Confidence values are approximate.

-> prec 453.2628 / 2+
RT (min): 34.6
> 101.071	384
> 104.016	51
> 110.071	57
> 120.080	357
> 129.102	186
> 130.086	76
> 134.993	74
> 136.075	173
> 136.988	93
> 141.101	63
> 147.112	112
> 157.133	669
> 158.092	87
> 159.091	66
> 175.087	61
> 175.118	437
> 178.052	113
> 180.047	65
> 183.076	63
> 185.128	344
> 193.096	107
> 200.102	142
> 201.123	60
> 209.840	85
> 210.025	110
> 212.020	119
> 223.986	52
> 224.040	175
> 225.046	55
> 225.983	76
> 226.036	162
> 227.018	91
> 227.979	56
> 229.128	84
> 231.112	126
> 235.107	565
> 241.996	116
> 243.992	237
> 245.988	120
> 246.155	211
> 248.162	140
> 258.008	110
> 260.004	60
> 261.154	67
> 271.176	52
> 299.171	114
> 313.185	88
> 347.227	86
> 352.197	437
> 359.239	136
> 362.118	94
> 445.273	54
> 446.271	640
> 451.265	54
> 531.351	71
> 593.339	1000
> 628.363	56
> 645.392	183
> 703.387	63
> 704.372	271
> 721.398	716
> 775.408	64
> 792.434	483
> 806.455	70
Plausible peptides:
1. LAQFSLAR - high, 99%
Mass error: -2.2 ppm | Matched intensity: 64% | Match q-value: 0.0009 | Neutral mass: 904.511 Da | Residues the ladder does not order: none
Explained peaks:
> 101.071	384 [imm. Q]
> 104.016	51 [?]
> 110.071	57 [?]
> 120.080	357 [imm. F]
> 129.102	186 [?]
> 130.086	76 [?]
> 134.993	74 [?]
> 136.075	173 [?]
> 136.988	93 [?]
> 141.101	63 [?]
> 147.112	112 [?]
> 157.133	669 [a2]
> 158.092	87 [y1-NH3]
> 159.091	66 [?]
> 175.087	61 [?]
> 175.118	437 [y1]
> 178.052	113 [?]
> 180.047	65 [?]
> 183.076	63 [?]
> 185.128	344 [b2]
> 193.096	107 [?]
> 200.102	142 [internal AQ]
> 201.123	60 [internal SL]
> 209.840	85 [?]
> 210.025	110 [?]
> 212.020	119 [?]
> 223.986	52 [?]
> 224.040	175 [?]
> 225.046	55 [?]
> 225.983	76 [?]
> 226.036	162 [?]
> 227.018	91 [?]
> 227.979	56 [?]
> 229.128	84 [y2-NH3]
> 231.112	126 [?]
> 235.107	565 [internal FS]
> 241.996	116 [?]
> 243.992	237 [?]
> 245.988	120 [?]
> 246.155	211 [y2]
> 248.162	140 [?]
> 258.008	110 [?]
> 260.004	60 [?]
> 261.154	67 [?]
> 271.176	52 [?]
> 299.171	114 [?]
> 313.185	88 [b3]
> 347.227	86 [?]
> 352.197	437 [y6-H2O²⁺]
> 359.239	136 [y3]
> 362.118	94 [?]
> 445.273	54 [?]
> 446.271	640 [y4]
> 451.265	54 [?]
> 531.351	71 [?]
> 593.339	1000 [y5]
> 628.363	56 [?]
> 645.392	183 [?]
> 703.387	63 [y6-H2O]
> 704.372	271 [y6-NH3]
> 721.398	716 [y6]
> 775.408	64 [y7-NH3]
> 792.434	483 [y7]
> 806.455	70 [?]

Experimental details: The enzyme used for digestion was trypsin. Run on Q Exactive HF.